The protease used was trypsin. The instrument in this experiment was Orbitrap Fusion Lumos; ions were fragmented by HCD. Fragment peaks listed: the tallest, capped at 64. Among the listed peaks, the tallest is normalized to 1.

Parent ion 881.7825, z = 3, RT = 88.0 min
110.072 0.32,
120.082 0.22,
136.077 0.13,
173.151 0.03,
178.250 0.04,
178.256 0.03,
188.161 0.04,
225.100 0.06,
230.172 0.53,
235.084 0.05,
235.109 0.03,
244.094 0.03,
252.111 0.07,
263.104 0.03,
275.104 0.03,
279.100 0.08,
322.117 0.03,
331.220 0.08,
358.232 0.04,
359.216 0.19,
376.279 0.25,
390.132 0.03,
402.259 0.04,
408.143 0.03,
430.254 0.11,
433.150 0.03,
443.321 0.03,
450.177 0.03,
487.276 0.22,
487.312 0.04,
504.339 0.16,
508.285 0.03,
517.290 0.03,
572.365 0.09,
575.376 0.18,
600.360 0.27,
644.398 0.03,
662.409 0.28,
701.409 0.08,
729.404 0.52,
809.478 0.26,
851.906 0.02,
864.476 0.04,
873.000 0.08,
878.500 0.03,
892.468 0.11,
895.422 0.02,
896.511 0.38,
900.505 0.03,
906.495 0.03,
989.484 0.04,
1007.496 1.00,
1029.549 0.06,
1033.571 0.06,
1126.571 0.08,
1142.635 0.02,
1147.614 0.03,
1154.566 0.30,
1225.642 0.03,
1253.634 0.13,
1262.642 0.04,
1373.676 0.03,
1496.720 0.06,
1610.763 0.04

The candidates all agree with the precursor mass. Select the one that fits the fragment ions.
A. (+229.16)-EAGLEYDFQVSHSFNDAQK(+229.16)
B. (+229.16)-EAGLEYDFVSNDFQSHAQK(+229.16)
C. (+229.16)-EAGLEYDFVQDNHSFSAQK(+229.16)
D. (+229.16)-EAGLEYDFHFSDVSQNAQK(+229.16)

(C)
Matched b and y fragment ions: 12 for A, 12 for B, 21 for C and 11 for D.

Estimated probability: 0.99
Peak labels: b(7) (1007.496), intact tag (230.172), b(5) (729.404), y(6) (896.511), imm(H) (110.072), b(8) (1154.566), y(4) (662.409), b(4) (600.360), y(5) (809.478), y(1) (376.279), b(3) (487.276), imm(F) (120.082), b(1) (359.216), y(3) (575.376), y(2) (504.339), imm(Y) (136.077), b(9) (1253.634), b(2) (430.254), b(6) (892.468), a(4) (572.365), a(8) (1126.571), YD internal (279.100), a(5) (701.409), a(1) (331.220), NH internal (252.111), b(11) (1496.720), y(7) (1033.571), HS internal (225.100), y(2)-NH3 (487.312), b(12) (1610.763), b(7)-H2O (989.484), a(6) (864.476), y(9) (1262.642), a(2) (402.259), a(9) (1225.642), EYD-H2O internal (390.132), y(6)-H2O (878.500), SF internal (235.109), y(8) (1147.614), QD internal (244.094), y(4)-H2O (644.398), y(7)-H2O^2 (508.285), y(7)^2 (517.290), y(10)-NH3 (1373.676), DF internal (263.104), EYD internal (408.143)